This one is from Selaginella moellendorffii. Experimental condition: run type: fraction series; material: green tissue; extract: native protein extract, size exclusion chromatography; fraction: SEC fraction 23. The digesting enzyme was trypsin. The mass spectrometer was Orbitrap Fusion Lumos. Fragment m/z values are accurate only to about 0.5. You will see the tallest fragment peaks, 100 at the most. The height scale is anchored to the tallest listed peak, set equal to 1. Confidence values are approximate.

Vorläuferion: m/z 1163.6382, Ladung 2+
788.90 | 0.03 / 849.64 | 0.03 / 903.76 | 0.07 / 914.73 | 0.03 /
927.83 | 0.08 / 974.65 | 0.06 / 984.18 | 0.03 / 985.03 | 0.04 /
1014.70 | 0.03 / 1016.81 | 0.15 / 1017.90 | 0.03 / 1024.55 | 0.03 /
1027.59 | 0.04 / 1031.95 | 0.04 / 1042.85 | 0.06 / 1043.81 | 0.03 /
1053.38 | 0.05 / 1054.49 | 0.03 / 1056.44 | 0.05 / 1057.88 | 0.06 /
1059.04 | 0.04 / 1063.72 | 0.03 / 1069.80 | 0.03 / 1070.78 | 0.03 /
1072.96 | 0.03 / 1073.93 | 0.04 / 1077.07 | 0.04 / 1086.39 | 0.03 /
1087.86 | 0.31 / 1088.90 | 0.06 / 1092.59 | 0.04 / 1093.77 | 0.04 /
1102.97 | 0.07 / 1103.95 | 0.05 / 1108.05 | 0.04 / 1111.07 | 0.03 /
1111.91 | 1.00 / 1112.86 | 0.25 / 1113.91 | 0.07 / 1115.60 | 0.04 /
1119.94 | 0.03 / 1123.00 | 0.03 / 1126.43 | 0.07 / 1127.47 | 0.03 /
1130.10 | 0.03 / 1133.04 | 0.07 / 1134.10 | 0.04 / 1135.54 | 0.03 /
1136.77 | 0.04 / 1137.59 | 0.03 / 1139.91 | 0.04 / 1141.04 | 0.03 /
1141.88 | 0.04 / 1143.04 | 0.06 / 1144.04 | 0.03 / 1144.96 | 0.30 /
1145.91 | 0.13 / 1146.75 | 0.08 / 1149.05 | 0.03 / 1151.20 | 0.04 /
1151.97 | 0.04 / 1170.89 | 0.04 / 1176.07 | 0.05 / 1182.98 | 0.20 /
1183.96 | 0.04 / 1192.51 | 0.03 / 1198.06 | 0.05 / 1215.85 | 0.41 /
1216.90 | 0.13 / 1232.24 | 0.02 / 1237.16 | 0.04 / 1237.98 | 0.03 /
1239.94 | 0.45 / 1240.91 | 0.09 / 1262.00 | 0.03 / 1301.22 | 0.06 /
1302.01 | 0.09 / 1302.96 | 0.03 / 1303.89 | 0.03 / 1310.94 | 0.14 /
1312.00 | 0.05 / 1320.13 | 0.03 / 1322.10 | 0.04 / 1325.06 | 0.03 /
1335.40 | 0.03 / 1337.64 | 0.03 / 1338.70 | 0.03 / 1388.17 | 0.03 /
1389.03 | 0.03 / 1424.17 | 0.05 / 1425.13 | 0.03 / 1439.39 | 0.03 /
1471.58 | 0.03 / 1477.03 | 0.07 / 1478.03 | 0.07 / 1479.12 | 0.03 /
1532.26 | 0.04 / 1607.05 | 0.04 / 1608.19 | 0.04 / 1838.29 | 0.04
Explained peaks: b_8 = 903.76, y_8 = 927.83, b_9 = 1016.81, b_9 isotope = 1017.90, b_10-18 = 1069.80, b_10 = 1087.86, b_10 isotope = 1088.90, y_10 = 1111.91, y_10 isotope = 1112.86, b_11 = 1144.96, b_11 isotope = 1145.91, y_11 = 1182.98, y_11 isotope = 1183.96, b_12 = 1215.85, b_12 isotope = 1216.90, y_12 = 1239.94, y_12 isotope = 1240.91, y_13 = 1310.94, y_13 isotope = 1312.00, y_15-18 = 1477.03, y_15-17 = 1478.03, b_18 = 1838.29
Best hit: DDLLVYLALAGAPSPDLINLSR (confidence 0.90)
Monoisotopic mass: 2325.2580 Da; Precursor error: +1.6 ppm; Intensity explained: 57%; Cleavages seen: 7 of 21